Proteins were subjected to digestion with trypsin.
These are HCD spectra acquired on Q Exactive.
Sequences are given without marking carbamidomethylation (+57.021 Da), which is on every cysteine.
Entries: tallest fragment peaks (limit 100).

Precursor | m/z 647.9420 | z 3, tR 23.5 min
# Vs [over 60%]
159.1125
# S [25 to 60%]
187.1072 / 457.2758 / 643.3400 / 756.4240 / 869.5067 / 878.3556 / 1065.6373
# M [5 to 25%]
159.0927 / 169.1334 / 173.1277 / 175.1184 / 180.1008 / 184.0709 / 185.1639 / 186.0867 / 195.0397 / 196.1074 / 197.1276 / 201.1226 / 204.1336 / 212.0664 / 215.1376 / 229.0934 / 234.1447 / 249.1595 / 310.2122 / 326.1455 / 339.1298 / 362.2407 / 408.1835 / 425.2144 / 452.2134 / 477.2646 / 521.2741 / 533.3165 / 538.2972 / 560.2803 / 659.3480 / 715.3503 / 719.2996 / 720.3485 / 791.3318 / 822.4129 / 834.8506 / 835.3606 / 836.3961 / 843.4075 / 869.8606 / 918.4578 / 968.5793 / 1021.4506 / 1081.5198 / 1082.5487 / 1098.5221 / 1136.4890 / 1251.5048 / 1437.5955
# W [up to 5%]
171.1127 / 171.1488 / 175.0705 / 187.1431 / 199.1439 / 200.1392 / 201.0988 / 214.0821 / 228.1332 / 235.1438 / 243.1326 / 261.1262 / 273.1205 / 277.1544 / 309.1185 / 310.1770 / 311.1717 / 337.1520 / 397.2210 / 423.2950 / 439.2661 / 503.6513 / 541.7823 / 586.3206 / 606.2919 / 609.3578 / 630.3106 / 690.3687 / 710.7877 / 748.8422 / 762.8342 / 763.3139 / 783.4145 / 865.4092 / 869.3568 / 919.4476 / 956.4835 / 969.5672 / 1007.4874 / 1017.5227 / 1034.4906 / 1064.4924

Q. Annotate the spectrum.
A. y2 +SK = 234.1447; y3 +K = 362.2407; y4 +D = 477.2646; y6 +NE = 720.3485; y8 +WD = 1021.4506; y9 +D = 1136.4890; y10 +D = 1251.5048; y11 +W = 1437.5955; y11++ = 719.2996; y13++ +GS = 791.3318; y14++ +S = 834.8506; y15++ +S = 878.3556; b2 +SV = 187.1072; y11-NH3++ = 710.7877; y15-H2O++ = 869.3568; y15-NH3++ = 869.8606; a2 = 159.1125; imm(W) = 159.0927

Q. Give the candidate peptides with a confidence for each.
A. SVSSGSWDDWDNEDKSK, 0.99

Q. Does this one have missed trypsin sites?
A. Uncut after K15; total 1.

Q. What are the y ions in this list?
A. y2, y3, y4, y6, y8, y9, y10, y11, y13, y14 and y15.

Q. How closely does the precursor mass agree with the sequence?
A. Theoretical m/z = 647.9414, thus error = +0.9 ppm.

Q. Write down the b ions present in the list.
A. b2.